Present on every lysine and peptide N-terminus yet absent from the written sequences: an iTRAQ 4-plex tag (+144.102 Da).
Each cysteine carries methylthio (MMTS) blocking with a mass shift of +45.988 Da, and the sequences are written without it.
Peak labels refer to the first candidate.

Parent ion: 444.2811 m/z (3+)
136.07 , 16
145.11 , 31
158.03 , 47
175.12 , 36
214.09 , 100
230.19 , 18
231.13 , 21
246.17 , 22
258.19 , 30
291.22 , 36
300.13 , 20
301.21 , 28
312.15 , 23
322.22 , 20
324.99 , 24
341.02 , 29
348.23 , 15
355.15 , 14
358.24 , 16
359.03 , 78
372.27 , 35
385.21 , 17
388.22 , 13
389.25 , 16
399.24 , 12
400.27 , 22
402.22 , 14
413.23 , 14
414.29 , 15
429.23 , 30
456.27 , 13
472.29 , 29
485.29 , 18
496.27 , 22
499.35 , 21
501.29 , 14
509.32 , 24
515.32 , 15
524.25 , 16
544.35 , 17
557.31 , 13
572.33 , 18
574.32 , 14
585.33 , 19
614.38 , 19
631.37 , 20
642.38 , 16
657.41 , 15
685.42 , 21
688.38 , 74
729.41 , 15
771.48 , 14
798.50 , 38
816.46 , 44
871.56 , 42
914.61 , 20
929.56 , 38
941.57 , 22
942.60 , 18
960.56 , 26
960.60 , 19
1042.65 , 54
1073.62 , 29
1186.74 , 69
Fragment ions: {"y(1)": 175.12, "b(1)": 258.19, "y(3)": 389.25, "y(6)-NH3": 557.31, "y(6)": 574.32, "y(8)": 688.38, "b(7)": 871.56, "a(8)": 914.61, "b(8)": 942.60, "y(9)": 960.56}
Leading candidate: LIKGGGGALTR
Reliability: 0.99
PTMs: only the fixed ones; Chemical formula: C53[13C]6H107N17[15N]2O15; Calculated mass: 1329.8336 Da; Matched intensity: 17%; Protein: Ribose-5-phosphate isomerase A (rpiA, B5ENJ5); Location: 92-102; Order not fixed by the main ion series: L9-T10

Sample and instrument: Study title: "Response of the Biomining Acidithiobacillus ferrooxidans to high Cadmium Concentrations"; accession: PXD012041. Sample: Acidithiobacillus ferrooxidans ATCC 53993. Recorded for this sample: strain: ATCC 53993; material: cells; itraq mix: control (114), adapted to 100 mM CdSO4 (115), 60 min shock in 75 mM CdSO4 (116). The protease here was trypsin. The instrument used was TripleTOF 5600.